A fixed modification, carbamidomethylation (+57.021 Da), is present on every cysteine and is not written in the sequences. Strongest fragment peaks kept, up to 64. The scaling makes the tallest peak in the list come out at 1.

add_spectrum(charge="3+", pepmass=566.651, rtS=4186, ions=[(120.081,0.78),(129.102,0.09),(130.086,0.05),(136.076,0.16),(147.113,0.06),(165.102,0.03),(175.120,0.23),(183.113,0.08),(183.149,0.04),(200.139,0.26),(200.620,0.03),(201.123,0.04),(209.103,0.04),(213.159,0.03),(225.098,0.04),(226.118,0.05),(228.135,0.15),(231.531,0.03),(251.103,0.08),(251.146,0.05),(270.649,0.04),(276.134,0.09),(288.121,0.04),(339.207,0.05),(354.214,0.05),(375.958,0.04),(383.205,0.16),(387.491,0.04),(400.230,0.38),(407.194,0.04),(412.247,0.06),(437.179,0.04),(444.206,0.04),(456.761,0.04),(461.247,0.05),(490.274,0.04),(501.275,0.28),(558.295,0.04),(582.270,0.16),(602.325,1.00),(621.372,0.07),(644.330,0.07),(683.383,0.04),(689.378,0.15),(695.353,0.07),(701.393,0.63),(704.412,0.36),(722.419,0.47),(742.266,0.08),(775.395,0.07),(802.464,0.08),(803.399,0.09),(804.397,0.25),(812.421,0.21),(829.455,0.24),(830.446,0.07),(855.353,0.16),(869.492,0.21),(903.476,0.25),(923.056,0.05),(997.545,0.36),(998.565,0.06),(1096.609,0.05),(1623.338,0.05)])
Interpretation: KGPAPLGTFQVTTPQR (near certain, 99%)
Mods: none
Chemical formula: C76H124N22O22
Calculated monoisotopic mass: 1696.9261 Da
From protein: Delta(14)-sterol reductase LBR (Lbr, Q3U9G9)
Location: 200-215
Species: Mus musculus
Observed mass: 1696.931 Da
Cleavage: one end was not made by the enzyme
Order not fixed by the main ion series: K1-A4, P5-G7, P14-Q15
Ions assigned: 175.120: y1, 400.230: y3, 200.620: y3^2, 501.275: y4, 251.146: y4^2, 602.325: y5, 701.393: y6, 829.455: y7, 354.214: b4, 621.372: b7, 722.419: b8, 869.492: b9, 997.545: b10, 1096.609: b11, 383.205: y3-17, 683.383: y6-18, 812.421: y7-17, 704.412: b8-18, 490.274: b10-18^2, 689.378: b14-18^2, 183.113: VT-18 internal, 200.139: QV-28 internal, 201.123: VT internal, 226.118: PQ internal, 228.135: QV internal, 276.134: FQ internal, 120.081: imm F

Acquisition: The sample comes from Mus musculus. Conditions of this sample: strain: 4T1; tumor type: breast cancer; extract: membrane-enriched fraction. The enzyme used for digestion was trypsin. Tandem mass spectra were obtained on Q Exactive by means of HCD fragmentation.